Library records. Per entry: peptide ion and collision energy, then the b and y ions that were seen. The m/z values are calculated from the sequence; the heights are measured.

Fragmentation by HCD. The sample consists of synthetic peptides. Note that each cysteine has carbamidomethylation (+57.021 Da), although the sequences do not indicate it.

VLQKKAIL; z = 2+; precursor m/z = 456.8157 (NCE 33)
132.102 ... 40 (y1); 213.160 ... 53 (b2); 245.186 ... 17 (y2); 299.208 ... 1 (b5^2+); 334.726 ... 6 (b6^2+)
341.218 ... 16 (b3); 350.739 ... 22 (y6^2+); 391.268 ... 13 (b7^2+); 407.281 ... 100 (y7^2+); 444.318 ... 47 (y4)
469.313 ... 8 (b4); 572.413 ... 67 (y5); 597.408 ... 12 (b5); 668.445 ... 41 (b6); 700.472 ... 66 (y6)
781.529 ... 13 (b7); 813.556 ... 19 (y7)

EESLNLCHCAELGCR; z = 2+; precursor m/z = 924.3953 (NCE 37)
175.119 ... 21 (y1); 259.092 ... 25 (b2); 335.150 ... 5 (y2); 346.124 ... 25 (b3); 392.171 ... 35 (y3)
501.716 ... 27 (y8^2+); 505.255 ... 56 (y4); 581.731 ... 7 (y9^2+); 634.298 ... 22 (y5); 695.295 ... 6 (y11^2+)
705.335 ... 56 (y6); 865.365 ... 92 (y7); 1002.424 ... 100 (y8); 1162.455 ... 100 (y9); 1275.539 ... 39 (y10)
1389.582 ... 40 (y11)

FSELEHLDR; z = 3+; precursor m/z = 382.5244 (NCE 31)
175.119 ... 63 (y1); 235.108 ... 6 (b2); 270.648 ... 71 (y4^2+); 290.146 ... 28 (y2); 335.169 ... 12 (y5^2+)
391.711 ... 30 (y6^2+); 403.230 ... 65 (y3); 456.233 ... 9 (y7^2+); 499.749 ... 18 (y8^2+); 540.289 ... 100 (y4)
669.331 ... 72 (y5); 782.416 ... 53 (y6); 911.458 ... 3 (y7)

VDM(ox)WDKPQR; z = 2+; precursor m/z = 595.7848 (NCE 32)
175.119 ... 24 (y1); 215.103 ... 22 (b2); 264.666 ... 3 (y4^2+); 303.178 ... 6 (y2); 362.138 ... 41 (b3)
400.230 ... 100 (y3); 415.219 ... 12 (y6^2+); 488.737 ... 77 (y7^2+); 528.325 ... 84 (y4); 546.251 ... 71 (y8^2+)
548.217 ... 5 (b4); 643.352 ... 68 (y5); 663.244 ... 11 (b5); 791.339 ... 3 (b6); 829.432 ... 53 (y6)
976.467 ... 9 (y7); 1091.494 ... 5 (y8)

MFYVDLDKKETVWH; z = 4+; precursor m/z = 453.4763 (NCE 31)
156.077 ... 100 (y1); 279.116 ... 12 (b2); 342.156 ... 33 (y2); 385.877 ... 7 (y9^3+); 400.208 ... 3 (y6^2+)
441.224 ... 5 (y3); 457.242 ... 2 (y11^3+); 464.256 ... 23 (y7^2+); 511.596 ... 6 (y12^3+); 521.769 ... 18 (y8^2+)
542.272 ... 8 (y4); 560.619 ... 3 (y13^3+); 578.311 ... 21 (y9^2+); 635.825 ... 61 (y10^2+); 656.275 ... 1 (b5)
671.315 ... 10 (y5); 685.359 ... 59 (y11^2+); 766.891 ... 19 (y12^2+); 799.410 ... 10 (y6); 927.505 ... 3 (y7)
1042.532 ... 3 (y8)

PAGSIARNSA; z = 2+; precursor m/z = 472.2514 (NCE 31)
169.097 ... 28 (b2); 226.119 ... 9 (b3); 313.151 ... 5 (b4); 427.728 ... 3 (b9^2+); 447.231 ... 2 (y4)
518.268 ... 16 (y5); 631.352 ... 14 (y6); 718.384 ... 12 (y7); 775.406 ... 100 (y8); 846.443 ... 100 (y9)

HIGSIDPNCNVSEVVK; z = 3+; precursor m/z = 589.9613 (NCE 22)
147.113 ... 10 (y1); 246.181 ... 7 (y2); 251.150 ... 3 (b2); 360.687 ... 7 (b7^2+); 395.204 ... 3 (b4)
417.709 ... 10 (b8^2+); 467.737 ... 17 (y8^2+); 497.724 ... 14 (b9^2+); 508.288 ... 10 (b5); 554.746 ... 7 (b10^2+)
561.324 ... 41 (y5); 573.285 ... 90 (y10^2+); 604.280 ... 17 (b11^2+); 623.315 ... 100 (b6); 630.798 ... 3 (y11^2+)
660.393 ... 17 (y6); 720.367 ... 7 (b7); 761.851 ... 3 (b14^2+); 774.436 ... 24 (y7); 834.410 ... 14 (b8)
934.466 ... 21 (y8); 1048.509 ... 3 (y9)

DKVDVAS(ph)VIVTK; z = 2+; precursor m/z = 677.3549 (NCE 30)
147.113 ... 68 (y1); 244.129 ... 100 (b2); 248.160 ... 66 (y2); 343.198 ... 99 (b3); 347.229 ... 39 (y3)
458.225 ... 43 (b4); 460.313 ... 27 (y4); 557.293 ... 39 (b5); 559.381 ... 13 (y5); 726.380 ... 22 (y6)
797.417 ... 38 (y7); 896.485 ... 23 (y8); 1007.481 ... 20 (b9); 1011.512 ... 78 (y9); 1106.549 ... 20 (b10)
1110.581 ... 84 (y10)

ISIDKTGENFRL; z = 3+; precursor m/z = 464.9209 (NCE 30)
132.102 ... 3 (y1); 201.123 ... 24 (b2); 288.203 ... 2 (y2); 435.271 ... 3 (y3); 482.764 ... 26 (y8^2+)
540.278 ... 44 (y9^2+); 549.314 ... 9 (y4); 596.820 ... 30 (y10^2+); 631.330 ... 12 (b11^2+); 640.336 ... 100 (y11^2+)
678.357 ... 3 (y5); 735.378 ... 31 (y6); 836.426 ... 48 (y7); 964.521 ... 7 (y8); 1079.548 ... 13 (y9)

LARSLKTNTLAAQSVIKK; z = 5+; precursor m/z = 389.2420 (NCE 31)
147.113 ... 73 (y1); 185.128 ... 20 (b2); 275.208 ... 68 (y2); 282.180 ... 5 (y8^3+); 287.700 ... 6 (y5^2+)
341.230 ... 13 (b3); 351.729 ... 16 (y6^2+); 385.748 ... 14 (b7^2+); 387.248 ... 51 (y7^2+); 388.292 ... 51 (y3)
414.251 ... 20 (b12^3+); 422.766 ... 100 (y8^2+); 425.254 ... 7 (y12^3+); 428.262 ... 28 (b4); 442.769 ... 32 (b8^2+)
487.360 ... 20 (y4); 493.293 ... 42 (b9^2+); 541.346 ... 60 (b5); 574.392 ... 90 (y5); 585.354 ... 8 (b11^2+)
669.441 ... 23 (b6); 702.451 ... 35 (y6); 770.488 ... 10 (b7); 773.488 ... 19 (y7); 844.525 ... 7 (y8)
884.531 ... 4 (b8)